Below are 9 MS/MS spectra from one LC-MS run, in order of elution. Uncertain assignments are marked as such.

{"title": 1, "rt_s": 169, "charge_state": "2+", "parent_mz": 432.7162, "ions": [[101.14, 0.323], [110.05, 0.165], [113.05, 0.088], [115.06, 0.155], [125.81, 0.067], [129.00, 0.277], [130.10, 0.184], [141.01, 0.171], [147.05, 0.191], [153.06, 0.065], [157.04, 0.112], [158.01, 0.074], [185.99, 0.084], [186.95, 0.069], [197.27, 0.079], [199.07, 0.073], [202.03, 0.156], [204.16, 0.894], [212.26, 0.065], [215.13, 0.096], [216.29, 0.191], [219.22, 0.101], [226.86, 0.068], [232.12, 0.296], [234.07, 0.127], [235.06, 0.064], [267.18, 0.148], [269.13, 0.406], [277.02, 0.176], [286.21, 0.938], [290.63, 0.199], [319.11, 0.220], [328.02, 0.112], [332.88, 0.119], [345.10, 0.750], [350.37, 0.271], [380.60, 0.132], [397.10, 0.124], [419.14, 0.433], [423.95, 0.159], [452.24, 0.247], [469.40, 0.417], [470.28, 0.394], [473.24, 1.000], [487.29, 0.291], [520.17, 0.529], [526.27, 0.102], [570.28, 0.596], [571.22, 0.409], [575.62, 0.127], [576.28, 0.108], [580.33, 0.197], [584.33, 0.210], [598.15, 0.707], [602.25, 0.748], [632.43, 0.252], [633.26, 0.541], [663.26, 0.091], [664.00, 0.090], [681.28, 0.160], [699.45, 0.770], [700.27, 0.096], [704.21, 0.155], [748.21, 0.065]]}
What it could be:
1) C[Carbamidomethyl]ALTGQSK (probable, 95%)
Calculated mass: 863.4171 Da; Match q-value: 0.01
Peak annotations:
129.00 y1-H2O
147.05 y1
204.16 a2
232.12 b2
234.07 y2
345.10 b3
419.14 y4
520.17 y5
633.26 y6
704.21 y7

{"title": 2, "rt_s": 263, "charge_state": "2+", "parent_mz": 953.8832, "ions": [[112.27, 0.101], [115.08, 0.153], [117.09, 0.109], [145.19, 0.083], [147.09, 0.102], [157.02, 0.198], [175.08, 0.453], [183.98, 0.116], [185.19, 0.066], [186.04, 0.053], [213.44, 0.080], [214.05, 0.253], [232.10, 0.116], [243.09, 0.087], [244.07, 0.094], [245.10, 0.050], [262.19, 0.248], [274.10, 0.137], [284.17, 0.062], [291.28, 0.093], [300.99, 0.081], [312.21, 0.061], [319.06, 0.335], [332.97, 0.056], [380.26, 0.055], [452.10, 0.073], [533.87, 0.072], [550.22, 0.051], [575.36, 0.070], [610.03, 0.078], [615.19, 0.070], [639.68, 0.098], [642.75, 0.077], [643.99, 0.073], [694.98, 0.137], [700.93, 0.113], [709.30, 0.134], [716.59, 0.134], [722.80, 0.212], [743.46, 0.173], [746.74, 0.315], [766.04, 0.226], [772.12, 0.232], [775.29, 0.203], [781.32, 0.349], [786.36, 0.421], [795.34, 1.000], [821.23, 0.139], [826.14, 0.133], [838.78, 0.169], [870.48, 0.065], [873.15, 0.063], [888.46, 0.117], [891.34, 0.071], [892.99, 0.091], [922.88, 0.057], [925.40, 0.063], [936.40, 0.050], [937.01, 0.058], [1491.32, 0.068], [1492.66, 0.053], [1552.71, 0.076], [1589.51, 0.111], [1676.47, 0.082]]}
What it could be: no peptide assigned

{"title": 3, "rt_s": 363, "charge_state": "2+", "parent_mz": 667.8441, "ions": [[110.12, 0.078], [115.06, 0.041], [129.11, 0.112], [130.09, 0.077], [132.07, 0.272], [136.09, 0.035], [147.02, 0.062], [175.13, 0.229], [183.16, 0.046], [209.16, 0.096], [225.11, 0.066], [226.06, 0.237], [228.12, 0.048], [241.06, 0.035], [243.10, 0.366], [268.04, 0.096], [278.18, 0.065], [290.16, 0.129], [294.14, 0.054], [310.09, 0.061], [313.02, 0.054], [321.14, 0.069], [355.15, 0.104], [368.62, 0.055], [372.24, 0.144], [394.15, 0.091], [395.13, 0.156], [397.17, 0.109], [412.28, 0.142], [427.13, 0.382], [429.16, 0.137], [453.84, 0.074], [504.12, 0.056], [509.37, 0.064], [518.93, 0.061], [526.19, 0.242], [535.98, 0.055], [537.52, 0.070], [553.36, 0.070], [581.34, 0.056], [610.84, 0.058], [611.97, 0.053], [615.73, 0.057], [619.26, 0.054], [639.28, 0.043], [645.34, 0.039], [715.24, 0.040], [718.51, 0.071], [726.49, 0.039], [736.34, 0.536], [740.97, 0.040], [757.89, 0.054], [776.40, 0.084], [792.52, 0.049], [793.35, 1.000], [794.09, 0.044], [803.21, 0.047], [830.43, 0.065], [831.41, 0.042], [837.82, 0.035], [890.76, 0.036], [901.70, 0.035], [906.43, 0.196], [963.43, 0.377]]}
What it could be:
1) NQEGLGPIVHDR (confident, 99%)
Calculated mass: 1333.6739 Da; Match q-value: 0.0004
Peak annotations:
110.12 immonium H
175.13 y1
225.11 b2-H2O
226.06 b2-NH3
243.10 b2
290.16 y2
355.15 b3-NH3
368.62 y6(2+)
372.24 b3
397.17 y7(2+)
427.13 y3
429.16 b4
453.84 y8(2+)
526.19 y4
610.84 y11(2+)
639.28 y5
736.34 y6
776.40 y7-NH3
793.35 y7
906.43 y8
963.43 y9

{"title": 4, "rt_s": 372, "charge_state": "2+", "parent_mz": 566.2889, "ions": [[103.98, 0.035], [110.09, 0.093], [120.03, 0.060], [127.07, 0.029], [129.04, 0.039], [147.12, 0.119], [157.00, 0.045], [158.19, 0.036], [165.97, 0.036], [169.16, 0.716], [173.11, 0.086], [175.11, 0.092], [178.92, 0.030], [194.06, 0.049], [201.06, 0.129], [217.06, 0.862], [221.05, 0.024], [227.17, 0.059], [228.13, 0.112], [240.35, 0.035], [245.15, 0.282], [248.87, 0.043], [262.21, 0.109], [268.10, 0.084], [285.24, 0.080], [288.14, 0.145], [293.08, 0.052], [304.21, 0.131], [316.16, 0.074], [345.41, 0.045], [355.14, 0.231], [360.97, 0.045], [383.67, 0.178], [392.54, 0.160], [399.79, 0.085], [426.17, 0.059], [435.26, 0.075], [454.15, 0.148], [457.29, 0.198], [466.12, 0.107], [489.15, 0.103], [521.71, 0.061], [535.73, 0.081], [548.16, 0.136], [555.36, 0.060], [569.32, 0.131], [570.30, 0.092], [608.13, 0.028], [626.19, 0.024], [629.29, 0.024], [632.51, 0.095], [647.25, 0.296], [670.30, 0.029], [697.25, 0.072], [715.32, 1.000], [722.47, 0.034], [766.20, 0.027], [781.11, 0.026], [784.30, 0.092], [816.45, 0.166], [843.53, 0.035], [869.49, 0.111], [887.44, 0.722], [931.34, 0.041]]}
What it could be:
1) IMATPEQVDK (confident, 98%)
Calculated mass: 1130.5642 Da; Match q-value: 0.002
Peak annotations:
103.98 immonium M
129.04 y1-H2O
147.12 y1
217.06 a2
227.17 b2-H2O
228.13 b2-NH3
245.15 b2
262.21 y2
288.14 a3
316.16 b3
489.15 y4
715.32 y6
816.45 y7
869.49 y8-H2O
887.44 y8

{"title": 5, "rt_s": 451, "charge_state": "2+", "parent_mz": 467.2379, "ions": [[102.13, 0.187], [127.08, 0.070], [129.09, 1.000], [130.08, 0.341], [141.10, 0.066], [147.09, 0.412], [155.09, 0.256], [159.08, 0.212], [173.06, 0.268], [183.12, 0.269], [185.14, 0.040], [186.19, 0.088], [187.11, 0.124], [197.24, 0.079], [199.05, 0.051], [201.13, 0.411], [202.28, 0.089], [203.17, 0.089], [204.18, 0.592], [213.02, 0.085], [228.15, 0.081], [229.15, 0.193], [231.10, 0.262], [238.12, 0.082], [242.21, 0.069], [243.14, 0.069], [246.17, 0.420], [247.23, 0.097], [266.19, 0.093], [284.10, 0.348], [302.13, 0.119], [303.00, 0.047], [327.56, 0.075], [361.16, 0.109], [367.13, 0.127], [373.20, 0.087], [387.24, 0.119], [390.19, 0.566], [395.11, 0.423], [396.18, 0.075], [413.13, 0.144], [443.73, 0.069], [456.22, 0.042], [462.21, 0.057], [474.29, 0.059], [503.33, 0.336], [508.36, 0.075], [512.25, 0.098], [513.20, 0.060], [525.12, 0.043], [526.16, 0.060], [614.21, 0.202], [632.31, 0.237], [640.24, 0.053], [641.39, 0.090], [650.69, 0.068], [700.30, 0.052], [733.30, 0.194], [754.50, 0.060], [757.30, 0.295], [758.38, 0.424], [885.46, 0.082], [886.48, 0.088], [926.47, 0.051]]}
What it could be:
1) EATELWGK (probable, 95%)
Calculated mass: 932.4603 Da; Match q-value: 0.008
Peak annotations:
102.13 a1
129.09 y1-H2O
147.09 y1
159.08 immonium W
173.06 a2
183.12 b2-H2O
186.19 y2-H2O
187.11 y2-NH3
201.13 b2
204.18 y2
284.10 b3-H2O
302.13 b3
367.13 y6(2+)
373.20 y3-NH3
390.19 y3
413.13 b4-H2O
503.33 y4
526.16 b5-H2O
632.31 y5
733.30 y6

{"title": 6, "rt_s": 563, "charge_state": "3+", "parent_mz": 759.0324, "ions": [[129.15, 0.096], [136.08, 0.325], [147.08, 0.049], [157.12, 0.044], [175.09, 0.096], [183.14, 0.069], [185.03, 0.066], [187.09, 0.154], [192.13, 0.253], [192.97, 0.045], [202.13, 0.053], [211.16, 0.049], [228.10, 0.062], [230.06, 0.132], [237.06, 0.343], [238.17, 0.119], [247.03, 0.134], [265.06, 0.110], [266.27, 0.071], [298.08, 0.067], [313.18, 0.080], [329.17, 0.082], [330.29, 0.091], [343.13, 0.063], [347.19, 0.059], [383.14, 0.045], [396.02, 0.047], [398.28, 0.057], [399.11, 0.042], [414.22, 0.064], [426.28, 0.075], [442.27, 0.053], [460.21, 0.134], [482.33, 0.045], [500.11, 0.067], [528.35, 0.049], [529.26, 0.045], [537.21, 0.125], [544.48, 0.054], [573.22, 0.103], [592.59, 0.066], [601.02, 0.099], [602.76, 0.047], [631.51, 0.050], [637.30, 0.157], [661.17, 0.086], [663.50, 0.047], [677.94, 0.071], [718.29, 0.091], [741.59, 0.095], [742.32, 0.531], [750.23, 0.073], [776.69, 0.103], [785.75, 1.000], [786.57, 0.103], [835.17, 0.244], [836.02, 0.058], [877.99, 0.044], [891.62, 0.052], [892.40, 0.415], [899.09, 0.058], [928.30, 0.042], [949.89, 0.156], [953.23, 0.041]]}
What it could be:
1) YTIDNVSPLAQPEEEERER (confident, 99%)
Calculated mass: 2274.0764 Da; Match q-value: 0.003
Peak annotations:
136.08 immonium Y
157.12 y1-H2O
175.09 y1
237.06 a2
247.03 b2-H2O or b4(2+)
265.06 b2
442.27 y3-H2O
460.21 y3
537.21 y8(2+)
718.29 y5
742.32 y12(2+)
785.75 y13(2+)
835.17 y14(2+) or b15-H2O(2+)
892.40 y15(2+)
949.89 y16(2+)

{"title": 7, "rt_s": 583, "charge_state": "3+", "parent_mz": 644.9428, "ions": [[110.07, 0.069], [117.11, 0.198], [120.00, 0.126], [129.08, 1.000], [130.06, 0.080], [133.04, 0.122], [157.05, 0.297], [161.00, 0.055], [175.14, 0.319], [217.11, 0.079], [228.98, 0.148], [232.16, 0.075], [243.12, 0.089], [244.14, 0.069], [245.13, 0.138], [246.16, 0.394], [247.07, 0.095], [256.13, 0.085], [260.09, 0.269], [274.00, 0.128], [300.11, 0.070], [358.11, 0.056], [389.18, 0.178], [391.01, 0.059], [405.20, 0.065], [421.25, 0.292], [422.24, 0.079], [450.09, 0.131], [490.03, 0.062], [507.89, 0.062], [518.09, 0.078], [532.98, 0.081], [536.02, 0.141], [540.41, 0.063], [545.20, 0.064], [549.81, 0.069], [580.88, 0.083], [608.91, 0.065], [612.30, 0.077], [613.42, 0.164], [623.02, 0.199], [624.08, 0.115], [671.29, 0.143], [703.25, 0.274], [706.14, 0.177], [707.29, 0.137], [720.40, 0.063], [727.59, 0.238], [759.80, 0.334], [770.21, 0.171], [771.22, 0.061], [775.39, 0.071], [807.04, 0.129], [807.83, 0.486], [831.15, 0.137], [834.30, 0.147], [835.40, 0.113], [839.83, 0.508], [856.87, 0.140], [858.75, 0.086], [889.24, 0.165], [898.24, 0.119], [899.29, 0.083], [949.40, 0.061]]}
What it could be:
1) GVVC[Carbamidomethyl]IDEFDKM[Oxidation]SDMDR (confident, 99%)
Calculated mass: 1931.8063 Da; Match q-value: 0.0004
Peak annotations:
120.00 immonium F
129.08 a2
157.05 b2
175.14 y1
256.13 b3
421.25 y3
422.24 y3 13C
536.02 y4
580.88 y9(2+)
623.02 y5
703.25 y11(2+)
759.80 y12(2+)
770.21 y6
771.22 y6 13C
839.83 y13(2+)
889.24 y14(2+)
898.24 y7
899.29 y7 13C

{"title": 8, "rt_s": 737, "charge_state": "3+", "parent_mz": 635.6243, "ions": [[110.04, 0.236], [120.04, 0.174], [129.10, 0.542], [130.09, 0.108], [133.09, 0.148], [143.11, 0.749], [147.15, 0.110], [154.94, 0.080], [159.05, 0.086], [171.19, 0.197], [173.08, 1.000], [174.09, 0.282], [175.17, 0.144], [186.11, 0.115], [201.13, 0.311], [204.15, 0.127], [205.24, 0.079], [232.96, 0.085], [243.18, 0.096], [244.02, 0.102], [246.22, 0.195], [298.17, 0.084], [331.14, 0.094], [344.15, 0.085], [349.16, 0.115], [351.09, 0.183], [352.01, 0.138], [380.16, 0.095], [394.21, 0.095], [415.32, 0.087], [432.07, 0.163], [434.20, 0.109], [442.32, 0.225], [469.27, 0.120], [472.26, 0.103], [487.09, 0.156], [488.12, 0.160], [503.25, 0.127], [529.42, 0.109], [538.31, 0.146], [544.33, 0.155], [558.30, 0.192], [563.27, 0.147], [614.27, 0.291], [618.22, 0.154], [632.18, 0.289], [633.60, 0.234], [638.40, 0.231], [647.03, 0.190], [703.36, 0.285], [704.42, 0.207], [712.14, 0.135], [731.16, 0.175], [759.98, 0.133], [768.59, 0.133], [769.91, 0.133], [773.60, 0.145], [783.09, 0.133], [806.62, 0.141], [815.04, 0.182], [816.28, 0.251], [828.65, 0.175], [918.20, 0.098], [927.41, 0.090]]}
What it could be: unknown

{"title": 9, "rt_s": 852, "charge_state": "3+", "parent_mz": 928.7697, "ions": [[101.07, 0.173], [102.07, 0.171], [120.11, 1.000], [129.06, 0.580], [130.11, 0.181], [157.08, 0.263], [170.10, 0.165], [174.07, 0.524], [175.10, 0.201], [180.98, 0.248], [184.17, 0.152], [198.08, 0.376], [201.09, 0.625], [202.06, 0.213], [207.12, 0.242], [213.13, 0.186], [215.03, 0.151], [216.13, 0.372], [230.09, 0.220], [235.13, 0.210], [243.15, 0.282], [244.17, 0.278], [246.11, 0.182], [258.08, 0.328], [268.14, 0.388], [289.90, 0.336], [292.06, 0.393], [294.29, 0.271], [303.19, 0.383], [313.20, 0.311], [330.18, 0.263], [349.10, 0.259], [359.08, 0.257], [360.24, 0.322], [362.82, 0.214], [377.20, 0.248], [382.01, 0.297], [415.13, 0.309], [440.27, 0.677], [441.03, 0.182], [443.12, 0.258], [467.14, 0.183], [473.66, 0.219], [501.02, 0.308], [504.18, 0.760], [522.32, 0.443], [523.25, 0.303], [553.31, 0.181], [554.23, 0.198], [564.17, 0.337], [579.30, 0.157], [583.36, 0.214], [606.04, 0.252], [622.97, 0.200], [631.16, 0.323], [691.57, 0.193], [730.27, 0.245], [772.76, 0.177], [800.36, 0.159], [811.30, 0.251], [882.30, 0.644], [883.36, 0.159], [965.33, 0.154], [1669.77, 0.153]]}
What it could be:
1) NSQSFFSGLFGGSSKIEEAC[Carbamidomethyl]EIYAR (probable, 90%)
Calculated mass: 2783.2861 Da; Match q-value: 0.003
Peak annotations:
120.11 immonium F
157.08 y1-H2O
174.07 a2
246.11 y2
330.18 b3
504.18 y4-H2O
522.32 y4
564.17 b5
691.57 y11(2+)
811.30 y6
882.30 y7
883.36 y7 13C
965.33 y17(2+)
1669.77 y15

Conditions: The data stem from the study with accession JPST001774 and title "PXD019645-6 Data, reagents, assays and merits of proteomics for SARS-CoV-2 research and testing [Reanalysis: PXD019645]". The proteins were cleaved with trypsin. MS/MS acquired on Orbitrap Fusion Lumos. Expect fragment mass errors of up to 0.5 m/z.